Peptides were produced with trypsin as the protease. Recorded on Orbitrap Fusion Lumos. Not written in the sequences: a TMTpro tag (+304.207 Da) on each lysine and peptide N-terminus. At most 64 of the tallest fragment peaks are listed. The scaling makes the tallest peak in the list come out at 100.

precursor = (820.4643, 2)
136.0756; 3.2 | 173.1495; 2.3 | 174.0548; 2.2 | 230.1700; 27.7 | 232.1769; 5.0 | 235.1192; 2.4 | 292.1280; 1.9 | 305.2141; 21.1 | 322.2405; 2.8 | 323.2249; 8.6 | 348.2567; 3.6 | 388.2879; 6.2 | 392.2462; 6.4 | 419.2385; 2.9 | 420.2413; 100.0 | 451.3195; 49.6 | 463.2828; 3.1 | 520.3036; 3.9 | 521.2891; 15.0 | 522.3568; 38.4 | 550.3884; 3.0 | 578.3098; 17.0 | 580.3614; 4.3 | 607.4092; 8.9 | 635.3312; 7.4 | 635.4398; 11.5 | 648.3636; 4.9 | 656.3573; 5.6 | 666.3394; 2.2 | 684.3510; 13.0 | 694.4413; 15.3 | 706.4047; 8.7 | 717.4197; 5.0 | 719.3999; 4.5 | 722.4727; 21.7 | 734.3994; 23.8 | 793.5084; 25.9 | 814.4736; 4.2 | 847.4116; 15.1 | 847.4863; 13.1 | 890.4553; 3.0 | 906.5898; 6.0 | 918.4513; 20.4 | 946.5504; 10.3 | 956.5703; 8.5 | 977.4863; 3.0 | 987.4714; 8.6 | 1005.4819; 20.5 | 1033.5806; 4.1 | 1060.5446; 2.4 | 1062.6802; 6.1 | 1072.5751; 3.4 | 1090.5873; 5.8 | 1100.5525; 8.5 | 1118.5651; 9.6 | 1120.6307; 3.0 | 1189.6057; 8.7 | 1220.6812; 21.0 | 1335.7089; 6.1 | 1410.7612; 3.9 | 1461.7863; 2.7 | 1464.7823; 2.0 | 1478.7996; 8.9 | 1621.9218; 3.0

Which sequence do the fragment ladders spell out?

The precursor ion (m/z 820.4643, charge 2+) has a neutral mass of 1638.914 Da.

y ladder as read from the C-terminus, with water plus a proton (19.018) as the base:
y1 451.3195: +432.3017 = K(+304.21)
y2 522.3568: +71.0373 = A
y3 635.4398: +113.0830 = L/I
y4 722.4727: +87.0329 = S
y5 793.5084: +71.0357 = A
y6 956.5703: +163.0619 = Y
y8 1220.6812: +264.1109 = maybe T + Y; order not shown
Difference between MH+ and the last y ion: 419.24 = tentatively D, after taking off the terminal +304.21

b-ion ladder, read starting at the N-terminus, from a single proton (1.007):
b1 420.2413: +419.2340 = tentatively D, after taking off the terminal +304.21
b2 521.2891: +101.0478 = T
b3 684.3510: +163.0619 = Y
b4 847.4116: +163.0606 = Y
b5 918.4513: +71.0397 = A
b6 1005.4819: +87.0306 = S
b7 1118.5651: +113.0832 = L/I
b8 1189.6057: +71.0406 = A
What is left from the last b ion to MH+ less water: 432.31 = K(+304.21)

So far the sequence reads [419.2340]TYYASLAK, with masses in place of the unread parts. Each L may be isoleucine.

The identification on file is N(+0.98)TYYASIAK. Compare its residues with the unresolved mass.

419.2340: (+304.21)-N(+0.98), 419.234 by calculation
Peptide mass: 1638.911 Da (calculated).

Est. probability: 0.99
Peak assignments: 420.2413: b1 | 451.3195: y1 | 522.3568: y2 | 793.5084: y5 | 722.4727: y4 | 305.2141: whole tag | 1220.6812: y8 | 1005.4819: b6 | 918.4513: b5 | 847.4116: b4 | 521.2891: b2 | 684.3510: b3 | 635.4398: y3 | 1118.5651: b7 | 1189.6057: b8 | 987.4714: b6-H2O | 956.5703: y6 | 1100.5525: b7-H2O | 392.2462: a1 | 656.3573: a3 | 136.0756: immonium Y | 890.4553: a5 | 977.4863: a6 | 666.3394: b3-H2O